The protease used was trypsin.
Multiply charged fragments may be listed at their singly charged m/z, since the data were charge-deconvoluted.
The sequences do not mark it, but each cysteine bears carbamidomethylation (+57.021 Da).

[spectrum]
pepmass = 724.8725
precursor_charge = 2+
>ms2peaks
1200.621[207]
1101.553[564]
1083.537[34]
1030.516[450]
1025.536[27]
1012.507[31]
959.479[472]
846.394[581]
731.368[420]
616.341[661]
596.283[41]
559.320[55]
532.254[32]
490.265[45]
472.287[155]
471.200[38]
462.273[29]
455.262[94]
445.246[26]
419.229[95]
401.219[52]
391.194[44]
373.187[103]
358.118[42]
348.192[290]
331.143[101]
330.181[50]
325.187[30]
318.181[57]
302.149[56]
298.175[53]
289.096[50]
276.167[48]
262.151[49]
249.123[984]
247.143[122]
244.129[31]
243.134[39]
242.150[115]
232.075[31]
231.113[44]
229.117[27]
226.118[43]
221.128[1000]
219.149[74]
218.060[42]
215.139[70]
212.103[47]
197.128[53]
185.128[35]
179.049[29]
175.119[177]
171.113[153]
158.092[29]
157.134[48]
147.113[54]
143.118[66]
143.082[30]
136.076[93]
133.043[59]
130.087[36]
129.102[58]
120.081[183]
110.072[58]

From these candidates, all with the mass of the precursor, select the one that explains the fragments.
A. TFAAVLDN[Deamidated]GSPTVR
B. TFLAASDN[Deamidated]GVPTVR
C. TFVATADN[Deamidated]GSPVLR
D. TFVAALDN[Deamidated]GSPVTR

D. b and y ions matched: 11 for A, 4 for B, 7 for C and 15 for D.

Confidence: 99%
Peak identities:
175.119,y1
276.167,y2
472.287,y4
559.320,y5
616.341,y6
731.368,y7
846.394,y8
959.479,y9
1030.516,y10
1101.553,y11
1200.621,y12
249.123,b2
348.192,b3
419.229,b4
490.265,b5
158.092,y1-NH3
455.262,y4-NH3
1012.507,y10-H2O
1083.537,y11-H2O
231.113,b2-H2O
330.181,b3-H2O
401.219,b4-H2O
221.128,a2
462.273,a5
143.082,internal-AA
143.118,internal-VA-CO
157.134,internal-AL-CO
171.113,internal-VA
185.128,internal-AL
197.128,internal-PV
219.149,internal-FV-CO
229.117,internal-LD
242.150,internal-VAA
247.143,internal-FV
298.175,internal-PVT
318.181,internal-FVA
120.081,immonium F